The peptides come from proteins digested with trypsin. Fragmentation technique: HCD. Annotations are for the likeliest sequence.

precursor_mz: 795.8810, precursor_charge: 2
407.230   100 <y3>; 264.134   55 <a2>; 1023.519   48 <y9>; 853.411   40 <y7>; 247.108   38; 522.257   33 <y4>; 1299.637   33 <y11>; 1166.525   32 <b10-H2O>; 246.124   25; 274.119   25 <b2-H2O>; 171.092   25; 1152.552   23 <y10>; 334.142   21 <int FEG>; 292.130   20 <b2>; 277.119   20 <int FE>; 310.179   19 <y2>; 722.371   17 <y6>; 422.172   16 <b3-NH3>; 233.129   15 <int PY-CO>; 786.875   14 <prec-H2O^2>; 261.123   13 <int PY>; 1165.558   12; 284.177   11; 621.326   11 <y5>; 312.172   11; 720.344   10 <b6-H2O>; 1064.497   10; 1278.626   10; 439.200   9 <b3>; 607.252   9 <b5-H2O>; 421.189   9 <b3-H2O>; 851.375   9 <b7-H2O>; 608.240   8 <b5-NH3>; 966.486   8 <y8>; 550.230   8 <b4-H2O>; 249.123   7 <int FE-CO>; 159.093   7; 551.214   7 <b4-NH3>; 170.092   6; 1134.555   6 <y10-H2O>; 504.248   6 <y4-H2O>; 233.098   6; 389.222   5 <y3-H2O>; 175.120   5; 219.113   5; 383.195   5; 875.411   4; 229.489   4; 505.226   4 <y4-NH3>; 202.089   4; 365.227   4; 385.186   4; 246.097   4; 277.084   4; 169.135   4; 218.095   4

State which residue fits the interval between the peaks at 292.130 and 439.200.
Peak-to-peak difference 147.070; matches phenylalanine (F), residue mass 147.068.

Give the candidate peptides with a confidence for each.
QYFEGIMTVDPYK, 99%

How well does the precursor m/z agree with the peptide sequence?
The calculated value is m/z 795.8791, and the resulting error is +2.4 ppm.

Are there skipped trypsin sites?
None present.